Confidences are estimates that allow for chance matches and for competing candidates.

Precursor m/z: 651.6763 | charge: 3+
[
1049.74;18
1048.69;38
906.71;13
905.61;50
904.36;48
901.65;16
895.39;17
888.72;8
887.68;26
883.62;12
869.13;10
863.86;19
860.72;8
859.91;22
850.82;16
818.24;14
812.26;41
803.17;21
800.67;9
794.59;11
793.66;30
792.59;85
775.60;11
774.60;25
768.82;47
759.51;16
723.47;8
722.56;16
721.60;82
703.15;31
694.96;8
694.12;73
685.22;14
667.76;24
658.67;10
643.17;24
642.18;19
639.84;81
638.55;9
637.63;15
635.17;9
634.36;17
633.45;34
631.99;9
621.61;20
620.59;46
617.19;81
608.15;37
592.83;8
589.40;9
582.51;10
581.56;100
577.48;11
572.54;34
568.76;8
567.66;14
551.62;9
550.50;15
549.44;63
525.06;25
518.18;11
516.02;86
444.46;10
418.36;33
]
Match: YHTDVLATFIATAMSIAK, probability 99%
Molecular formula: C89H141N21O26S
Bonds covered: 10 of 17
Species: Selaginella moellendorffii
Measured neutral mass: 1952.007 Da
Residues the ladder does not order: Y1-A7, I16-A17
Fragment annotation:
ion	m/z
b(10) 2+	581.56
y(8)	792.59
y(7)	721.60
b(11) 2+	617.19
y(5)	549.44
y(9)	905.61
b(17) 2+	904.36
b(14) 2+	768.82
y(6)	620.59
b(15) 2+	812.26
b(9)	1048.69
y(4)	418.36
b(13) 2+	703.15
y(8) iso1	793.66
y(8)-H2O	774.60
b(9) 2+	525.06
b(12) 2+	667.76
b(15)-H2O 2+	803.17
y(6) iso1	621.61
b(9) iso1	1049.74
b(8)	901.65
y(7) iso1	722.56
y(5) iso1	550.50
y(9) iso1	906.71
y(8)-H2O iso1	775.60
y(11) 2+	577.48
b(12)-H2O 2+	658.67

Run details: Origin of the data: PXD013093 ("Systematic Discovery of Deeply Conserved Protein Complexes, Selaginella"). Sampled organism(s): Selaginella moellendorffii. Experimental condition: run type: fraction series; material: green tissue; extract: native protein extract, size exclusion chromatography; fraction: SEC fraction 20. Proteolysis was carried out with trypsin. The mass spectrometer used for acquisition was Orbitrap Fusion Lumos. Fragment m/z values are accurate only to about 0.5.